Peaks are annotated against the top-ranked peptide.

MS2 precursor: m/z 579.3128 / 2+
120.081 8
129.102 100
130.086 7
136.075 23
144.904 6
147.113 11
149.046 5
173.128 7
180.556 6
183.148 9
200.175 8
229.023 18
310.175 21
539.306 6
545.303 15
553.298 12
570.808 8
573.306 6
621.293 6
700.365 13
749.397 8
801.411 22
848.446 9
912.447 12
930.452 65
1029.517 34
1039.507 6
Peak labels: 147.113 y1; 310.175 y2; 553.298 y5; 700.365 y6; 801.411 y7; 930.452 y8; 1029.517 y9; 848.446 b8; 129.102 y1-H2O; 130.086 y1-NH3; 912.447 y8-H2O; 200.175 a2; 120.081 imm. F; 136.075 imm. Y
Top hit: KVETFSGVYK [98%]
Mods: none | Chemical formula: C54H84N12O16 | Mass error: -1.5 ppm | Cleavages seen: 7 of 9 | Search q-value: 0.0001 | From protein: Small ribosomal subunit protein eS7 (RPS7, P62081) | Protein positions: 169-178 | Organism: Homo sapiens | Observed mass: 1156.611 Da | Stretches of unproven order: S6-V8

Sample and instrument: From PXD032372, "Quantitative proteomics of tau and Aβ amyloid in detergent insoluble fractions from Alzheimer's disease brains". Taxon: Homo sapiens. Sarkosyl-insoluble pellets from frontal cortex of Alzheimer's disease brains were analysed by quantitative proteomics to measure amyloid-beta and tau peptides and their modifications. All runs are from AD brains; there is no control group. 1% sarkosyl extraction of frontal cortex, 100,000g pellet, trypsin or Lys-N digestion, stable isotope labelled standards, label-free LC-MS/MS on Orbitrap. Conditions of this sample: material: frontal cortex; clinical group: Alzheimer's disease. Proteolytic enzyme: Lys-N. Spectra were recorded on Orbitrap Eclipse using HCD fragmentation.